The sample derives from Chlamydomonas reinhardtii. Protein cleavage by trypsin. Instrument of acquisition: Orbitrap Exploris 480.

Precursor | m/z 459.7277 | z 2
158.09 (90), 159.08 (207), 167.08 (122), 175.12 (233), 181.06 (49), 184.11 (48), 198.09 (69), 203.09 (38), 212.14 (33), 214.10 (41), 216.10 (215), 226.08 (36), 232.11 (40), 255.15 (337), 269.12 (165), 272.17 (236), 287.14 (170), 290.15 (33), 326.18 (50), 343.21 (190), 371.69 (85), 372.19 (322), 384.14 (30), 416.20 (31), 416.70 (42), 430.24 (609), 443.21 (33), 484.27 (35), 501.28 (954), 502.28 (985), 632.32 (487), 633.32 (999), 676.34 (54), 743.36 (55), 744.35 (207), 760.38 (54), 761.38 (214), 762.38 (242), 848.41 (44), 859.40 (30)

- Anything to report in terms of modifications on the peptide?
  No, none to report.

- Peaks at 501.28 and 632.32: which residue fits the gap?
  The residue mass of methionine (M) is 131.04, which matches the gap of 131.04.

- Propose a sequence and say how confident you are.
  ASQMASAPR, 0.99

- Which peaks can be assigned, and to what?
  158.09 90 y1-NH3
159.08 207 b2
167.08 122 ?
175.12 233 y1
181.06 49 ?
184.11 48 ?
198.09 69 SQ-H2O internal
203.09 38 MA internal
212.14 33 ?
214.10 41 ?
216.10 215 SQ internal
226.08 36 ?
232.11 40 ?
255.15 337 y2-NH3
269.12 165 b3-H2O
272.17 236 y2
287.14 170 b3
290.15 33 ?
326.18 50 y3-NH3
343.21 190 y3
371.69 85 y7-H2O++
372.19 322 ?
384.14 30 ?
416.20 31 ?
416.70 42 ?
430.24 609 y4
443.21 33 ?
484.27 35 ?
501.28 954 y5
502.28 985 ?
632.32 487 y6
633.32 999 ?
676.34 54 ?
743.36 55 y7-NH3
744.35 207 ?
760.38 54 y7
761.38 214 ?
762.38 242 ?
848.41 44 ?
859.40 30 ?

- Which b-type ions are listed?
  b2 and b3.

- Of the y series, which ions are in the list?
  y1, y2, y3, y4, y5, y6 and y7.

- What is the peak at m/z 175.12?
  That's y1 at m/z 175.12, in other words the last residue (R), charge 1+.